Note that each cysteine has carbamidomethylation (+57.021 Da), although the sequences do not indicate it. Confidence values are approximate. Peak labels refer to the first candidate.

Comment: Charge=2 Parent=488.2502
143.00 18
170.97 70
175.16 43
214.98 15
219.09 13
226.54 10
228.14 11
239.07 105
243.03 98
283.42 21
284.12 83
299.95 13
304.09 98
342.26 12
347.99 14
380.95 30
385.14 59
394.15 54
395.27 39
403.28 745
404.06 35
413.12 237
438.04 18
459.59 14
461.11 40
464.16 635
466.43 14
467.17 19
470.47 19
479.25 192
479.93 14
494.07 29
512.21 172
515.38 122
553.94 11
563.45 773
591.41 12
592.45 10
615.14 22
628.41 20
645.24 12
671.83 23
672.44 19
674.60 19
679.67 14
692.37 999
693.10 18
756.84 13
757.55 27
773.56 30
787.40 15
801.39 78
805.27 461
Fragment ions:
ion	m/z
y1 +R	175.16
y2 +E	304.09
y3 +C	464.16
y4 +V	563.45
y5 +E	692.37
y6 +L	805.27
y6++	403.28
b2 +GL	170.97
b3 +L	284.12
b4 +E	413.12
b5 +V	512.21
b7 +CE	801.39
y6-H2O++	394.15
b5-H2O	494.07
a4	385.14
p-H2O++	479.25
Peptide call: GLLEVCER
Posterior probability: 0.99
Could also be: n/a
Mods: only the fixed ones | Chemical formula: C40H70N12O14S | Monoisotopic mass: 974.4855 Da | Intensity explained: 83% | Cleavages seen: 6 of 7 | Observed mass: 974.486 Da | Order not shown by the fragments: G1-L2

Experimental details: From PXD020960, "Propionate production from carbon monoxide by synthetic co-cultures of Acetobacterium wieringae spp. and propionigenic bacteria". Organisms in this study: Acetobacterium wieringae and Anaerotignum neopropionicum DSM 3847. Experimental condition: strain: Acetobacterium wieringae strain JM + Anaerotignum neopropionicum DSM 3847; material: cell pellet; treatment: carbon monoxide with 20 mM acetate; medium: basal medium with 1 mM formate, 0.1 g/L yeast extract, 20 mM acetate, CO/N2/CO2 (50:30:20) headspace; time: day 4; extract: SDS lysate, in-gel trypsin digest; fraction: gel slice 1. The peptides come from proteins digested with trypsin. Mass spectrometer: LTQ Orbitrap. Fragmentation method: CID. MS2 resolution: low (0.5 m/z tolerance).